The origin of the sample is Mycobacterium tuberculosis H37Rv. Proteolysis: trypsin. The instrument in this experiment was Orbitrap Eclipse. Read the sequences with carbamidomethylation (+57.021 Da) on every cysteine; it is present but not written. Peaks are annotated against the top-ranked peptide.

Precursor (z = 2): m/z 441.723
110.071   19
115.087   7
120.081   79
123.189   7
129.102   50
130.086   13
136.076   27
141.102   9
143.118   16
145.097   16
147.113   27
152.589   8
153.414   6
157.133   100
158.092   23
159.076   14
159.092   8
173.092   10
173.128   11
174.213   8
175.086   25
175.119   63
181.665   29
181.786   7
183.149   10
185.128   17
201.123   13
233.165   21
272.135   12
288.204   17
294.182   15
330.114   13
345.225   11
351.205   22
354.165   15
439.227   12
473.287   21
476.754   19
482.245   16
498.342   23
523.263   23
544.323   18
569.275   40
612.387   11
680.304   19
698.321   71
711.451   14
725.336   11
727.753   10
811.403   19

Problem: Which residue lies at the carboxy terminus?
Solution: Lysine (K)

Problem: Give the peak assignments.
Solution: 147.113 -> y(1)+, 294.182 -> y(2)+, 351.205 -> y(3)+, 482.245 -> y(4)+, 569.275 -> y(5)+, 698.321 -> y(6)+, 811.403 -> y(7)+, 185.128 -> b(2)+, 129.102 -> y(1)-H2O+, 130.086 -> y(1)-NH3+, 680.304 -> y(6)-H2O+, 157.133 -> a(2)+, 120.081 -> imm F

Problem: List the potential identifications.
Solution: ALESMGFK (0.99)

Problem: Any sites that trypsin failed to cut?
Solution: No.

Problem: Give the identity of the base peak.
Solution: The identity of the m/z 157.133 peak is a(2)+: the first 2 residues (AL), charge 1+, minus CO.